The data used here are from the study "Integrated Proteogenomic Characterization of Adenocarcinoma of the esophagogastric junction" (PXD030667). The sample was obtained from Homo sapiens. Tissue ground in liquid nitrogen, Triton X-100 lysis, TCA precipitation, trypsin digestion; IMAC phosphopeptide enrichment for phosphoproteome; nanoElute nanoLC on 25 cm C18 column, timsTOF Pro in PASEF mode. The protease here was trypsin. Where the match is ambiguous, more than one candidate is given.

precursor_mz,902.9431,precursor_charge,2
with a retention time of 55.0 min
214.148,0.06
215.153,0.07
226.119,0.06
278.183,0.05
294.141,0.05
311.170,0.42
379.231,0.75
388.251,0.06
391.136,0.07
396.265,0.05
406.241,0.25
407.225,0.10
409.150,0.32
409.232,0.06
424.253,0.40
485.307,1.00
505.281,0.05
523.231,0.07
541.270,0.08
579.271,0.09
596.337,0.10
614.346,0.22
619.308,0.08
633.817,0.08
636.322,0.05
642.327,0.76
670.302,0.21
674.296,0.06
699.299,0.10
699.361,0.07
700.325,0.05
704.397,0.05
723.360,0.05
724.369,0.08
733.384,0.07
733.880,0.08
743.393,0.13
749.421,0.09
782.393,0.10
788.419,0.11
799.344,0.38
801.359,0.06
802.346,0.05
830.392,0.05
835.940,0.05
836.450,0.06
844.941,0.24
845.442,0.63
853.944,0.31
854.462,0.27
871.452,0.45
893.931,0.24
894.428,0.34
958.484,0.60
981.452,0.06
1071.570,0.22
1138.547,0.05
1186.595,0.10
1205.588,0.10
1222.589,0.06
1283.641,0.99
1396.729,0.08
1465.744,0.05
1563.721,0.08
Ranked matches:
  QIS[Phospho]LPDLSQEEPQLK: very strong, 99%
Monoisotopic mass: 1803.8656 Da; Precursor mass error: +3.4 ppm; Intensity explained: 63%; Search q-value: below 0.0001; Protein match: Mitochondrial fission regulator 1 (MTFR1, Q15390); Location: 117-131; Protein's organism: Homo sapiens; Order taken from the database: Q1-I2, Q13-K15
Marked peaks:
226.119	PQ internal
311.170	b3-H3PO4
388.251	y3
391.136	b3-H2O
409.150	b3
424.253	b4-H3PO4
485.307	y4
596.337	y5-H2O
614.346	y5
633.817	y11-NH3++
642.327	y11++
670.302	PDLSQE internal
733.384	y13-H3PO4++
733.880	y13-H3PO4++ isotope
743.393	y6
749.421	b7-H3PO4
830.392	y14-NH3++
836.450	b8-H3PO4
853.944	prec-H3PO4++
871.452	y7
893.931	prec-H2O++
894.428	prec-NH3++
958.484	y8
1071.570	y9
1186.595	y10
1222.589	b11-H3PO4
1283.641	y11
1396.729	y12
1465.744	y13-H3PO4
1563.721	y13